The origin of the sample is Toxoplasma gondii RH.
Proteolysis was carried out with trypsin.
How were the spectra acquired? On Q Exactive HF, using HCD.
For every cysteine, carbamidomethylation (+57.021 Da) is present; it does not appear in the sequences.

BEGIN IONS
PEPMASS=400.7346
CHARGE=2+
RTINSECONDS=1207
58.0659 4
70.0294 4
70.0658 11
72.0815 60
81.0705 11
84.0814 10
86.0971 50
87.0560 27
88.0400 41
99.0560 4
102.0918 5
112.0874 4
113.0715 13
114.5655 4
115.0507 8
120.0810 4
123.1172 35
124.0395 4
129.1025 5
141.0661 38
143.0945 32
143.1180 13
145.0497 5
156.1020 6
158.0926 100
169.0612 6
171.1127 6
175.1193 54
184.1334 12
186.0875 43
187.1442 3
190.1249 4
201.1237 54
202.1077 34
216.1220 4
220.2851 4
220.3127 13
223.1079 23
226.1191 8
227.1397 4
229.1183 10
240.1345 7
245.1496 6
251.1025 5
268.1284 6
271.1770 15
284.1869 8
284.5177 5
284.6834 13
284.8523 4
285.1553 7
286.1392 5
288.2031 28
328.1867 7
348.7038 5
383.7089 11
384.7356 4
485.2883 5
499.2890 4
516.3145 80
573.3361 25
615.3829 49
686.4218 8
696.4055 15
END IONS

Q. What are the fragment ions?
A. y1 +R 175.1193 | y2 +L 288.2031 | y4 +LD 516.3145 | y5 +V 615.3829 | y6 +A 686.4218 | b2 +NA 186.0875 | b3 +V 285.1553 | y2-NH3 271.1770 | y4-NH3 499.2890 | b2-NH3 169.0612 | b3-NH3 268.1284 | a1 87.0560 | a2 158.0926 | internal-AV-CO 143.1180 | internal-AV 171.1127 | internal-LD-CO 201.1237 | internal-LD 229.1183 | internal-VLD 328.1867 | Imm-V 72.0815 | Imm-L/I 86.0971 | Imm-D 88.0400 | Imm-R-NH3 112.0874

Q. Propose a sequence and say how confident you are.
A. NAVLDLR 98%

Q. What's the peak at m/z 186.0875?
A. m/z: 186.0875 | Ion: b2 | Description: the first 2 residues (NA), charge 1+